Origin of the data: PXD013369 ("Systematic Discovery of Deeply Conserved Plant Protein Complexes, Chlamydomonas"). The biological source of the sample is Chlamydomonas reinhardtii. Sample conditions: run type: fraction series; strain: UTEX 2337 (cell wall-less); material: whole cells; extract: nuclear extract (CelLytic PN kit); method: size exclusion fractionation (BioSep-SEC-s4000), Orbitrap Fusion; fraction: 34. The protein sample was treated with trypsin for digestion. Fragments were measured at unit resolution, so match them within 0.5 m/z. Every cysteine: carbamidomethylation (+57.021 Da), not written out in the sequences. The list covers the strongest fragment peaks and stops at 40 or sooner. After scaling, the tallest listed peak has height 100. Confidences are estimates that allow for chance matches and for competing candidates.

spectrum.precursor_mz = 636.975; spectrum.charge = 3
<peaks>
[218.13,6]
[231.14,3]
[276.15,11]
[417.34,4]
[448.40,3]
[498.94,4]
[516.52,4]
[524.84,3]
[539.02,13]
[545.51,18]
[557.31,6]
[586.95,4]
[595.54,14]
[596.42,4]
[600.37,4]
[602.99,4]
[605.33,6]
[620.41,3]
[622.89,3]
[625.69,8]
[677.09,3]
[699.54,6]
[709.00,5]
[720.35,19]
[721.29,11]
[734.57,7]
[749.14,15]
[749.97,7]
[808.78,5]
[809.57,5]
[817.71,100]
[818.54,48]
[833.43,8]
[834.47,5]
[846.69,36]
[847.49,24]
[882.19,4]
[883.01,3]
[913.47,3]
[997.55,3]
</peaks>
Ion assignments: 218.13 is y2 +AK | 557.31 is y5 +SHD | 720.35 is y6 +Y | 833.43 is y7 +L | 417.34 is y7(2+) | 498.94 is y8(2+) +Y | 699.54 is y12(2+) | 749.14 is y13(2+) +V | 817.71 is y14(2+) +H | 545.51 is y14(3+) | 276.15 is b2 +FK | 913.47 is b8 | 539.02 is b9(2+) +Y | 595.54 is b10(2+) +L | 677.09 is b11(2+) +Y | 846.69 is b14(2+) +SHD | 721.29 is y6 isotope | 834.47 is y7 isotope
Candidate sequences: {"FKHVDTNAYLYSHDAK": "99%"}
Mods: none
Theoretical neutral mass: 1907.9166 Da
Share of listed intensity explained: 64%
Bonds covered: 8 of 15
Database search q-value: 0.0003
Protein: MIR domain-containing protein (CHLRE_13g571750v5, A8HSJ6)
Position in protein: 159-174
Taxon: Chlamydomonas reinhardtii
Measured neutral mass: 1907.903 Da